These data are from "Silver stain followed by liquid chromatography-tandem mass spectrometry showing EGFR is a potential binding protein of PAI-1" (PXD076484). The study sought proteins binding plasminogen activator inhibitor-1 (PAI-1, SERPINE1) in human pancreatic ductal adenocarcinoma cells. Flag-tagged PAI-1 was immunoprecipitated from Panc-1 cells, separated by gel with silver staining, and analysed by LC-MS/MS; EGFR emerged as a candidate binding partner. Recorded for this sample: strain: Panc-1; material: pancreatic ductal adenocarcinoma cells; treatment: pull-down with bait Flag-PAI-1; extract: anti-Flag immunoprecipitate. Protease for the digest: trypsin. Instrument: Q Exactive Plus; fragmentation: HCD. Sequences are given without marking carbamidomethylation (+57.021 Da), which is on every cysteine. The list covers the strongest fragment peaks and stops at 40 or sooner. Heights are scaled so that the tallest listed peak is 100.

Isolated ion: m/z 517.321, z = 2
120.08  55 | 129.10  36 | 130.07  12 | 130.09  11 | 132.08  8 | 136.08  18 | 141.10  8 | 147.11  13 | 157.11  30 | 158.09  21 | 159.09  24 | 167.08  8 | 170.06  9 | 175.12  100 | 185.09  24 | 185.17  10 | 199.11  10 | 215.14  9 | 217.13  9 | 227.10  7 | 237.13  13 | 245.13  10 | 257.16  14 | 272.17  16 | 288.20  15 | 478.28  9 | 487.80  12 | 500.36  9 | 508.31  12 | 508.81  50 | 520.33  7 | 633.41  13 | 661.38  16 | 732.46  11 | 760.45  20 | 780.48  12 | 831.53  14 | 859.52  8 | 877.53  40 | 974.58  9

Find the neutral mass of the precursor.
Using (m/z − 1.00728) × 2, the mass is 1032.627 Da.

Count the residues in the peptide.
8 residues in total.

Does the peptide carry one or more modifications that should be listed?
No, nothing to report.

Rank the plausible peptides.
RPFLFVVR [0.99]

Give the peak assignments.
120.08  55 [imm(F)] | 129.10  36 [?] | 130.07  12 [?] | 130.09  11 [?] | 132.08  8 [?] | 136.08  18 [?] | 141.10  8 [?] | 147.11  13 [?] | 157.11  30 [y1-H2O+] | 158.09  21 [y1-NH3+] | 159.09  24 [?] | 167.08  8 [?] | 170.06  9 [?] | 175.12  100 [y1+] | 185.09  24 [?] | 185.17  10 [?] | 199.11  10 [?] | 215.14  9 [?] | 217.13  9 [internal-PF-CO] | 227.10  7 [?] | 237.13  13 [b2-NH3+] | 245.13  10 [internal-PF] | 257.16  14 [y2-NH3+] | 272.17  16 [?] | 288.20  15 [?] | 478.28  9 [?] | 487.80  12 [?] | 500.36  9 [?] | 508.31  12 [parent-H2O++] | 508.81  50 [parent-NH3++] | 520.33  7 [y4+] | 633.41  13 [y5+] | 661.38  16 [b5+] | 732.46  11 [a6+] | 760.45  20 [b6+] | 780.48  12 [y6+] | 831.53  14 [a7+] | 859.52  8 [b7+] | 877.53  40 [y7+] | 974.58  9 [?]

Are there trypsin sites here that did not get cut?
No, none.

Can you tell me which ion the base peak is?
m/z 175.12 is y1+: the last residue (R), charge 1+.

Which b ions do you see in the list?
b5, b6 and b7.